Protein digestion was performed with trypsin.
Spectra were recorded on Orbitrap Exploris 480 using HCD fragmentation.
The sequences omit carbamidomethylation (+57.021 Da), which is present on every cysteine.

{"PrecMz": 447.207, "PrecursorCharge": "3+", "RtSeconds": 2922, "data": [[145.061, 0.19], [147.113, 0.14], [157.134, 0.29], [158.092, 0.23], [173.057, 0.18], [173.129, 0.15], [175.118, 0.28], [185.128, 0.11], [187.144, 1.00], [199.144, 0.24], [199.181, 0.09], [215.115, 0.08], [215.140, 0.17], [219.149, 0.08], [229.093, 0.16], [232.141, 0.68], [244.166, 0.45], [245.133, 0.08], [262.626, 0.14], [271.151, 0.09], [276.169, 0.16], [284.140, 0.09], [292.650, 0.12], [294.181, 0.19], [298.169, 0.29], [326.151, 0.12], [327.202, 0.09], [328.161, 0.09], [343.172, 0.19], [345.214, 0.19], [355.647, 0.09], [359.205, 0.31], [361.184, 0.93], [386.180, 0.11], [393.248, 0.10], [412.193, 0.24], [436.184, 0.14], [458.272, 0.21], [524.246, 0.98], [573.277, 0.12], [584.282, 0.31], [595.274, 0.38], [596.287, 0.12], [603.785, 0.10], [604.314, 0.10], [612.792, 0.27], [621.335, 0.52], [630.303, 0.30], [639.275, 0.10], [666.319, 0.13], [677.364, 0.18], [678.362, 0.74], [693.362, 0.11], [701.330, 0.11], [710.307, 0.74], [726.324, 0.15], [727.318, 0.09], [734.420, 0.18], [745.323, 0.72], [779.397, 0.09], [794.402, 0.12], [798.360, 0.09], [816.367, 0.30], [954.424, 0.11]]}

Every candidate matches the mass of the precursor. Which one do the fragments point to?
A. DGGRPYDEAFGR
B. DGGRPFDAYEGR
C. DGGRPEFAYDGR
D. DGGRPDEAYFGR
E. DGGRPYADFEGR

The answer is B, DGGRPFDAYEGR.

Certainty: secure, 99%
Annotation: y1 +R = 175.118, y2 +G = 232.141, y3 +E = 361.184, y4 +Y = 524.246, y4(2+) = 262.626, y5 +A = 595.274, y6 +D = 710.307, y8 +PF = 954.424, y10(2+) +GR = 584.282, y11(2+) +G = 612.792, b2 +DG = 173.057, b4 +GR = 386.180, b6 +PF = 630.303, b7 +D = 745.323, b8 +A = 816.367, y1-NH3 = 158.092, y2-NH3 = 215.115, y3-H2O = 343.172, y11-H2O(2+) = 603.785, b7-H2O = 727.318, b8-H2O = 798.360, a2 = 145.061, internal GGR = 271.151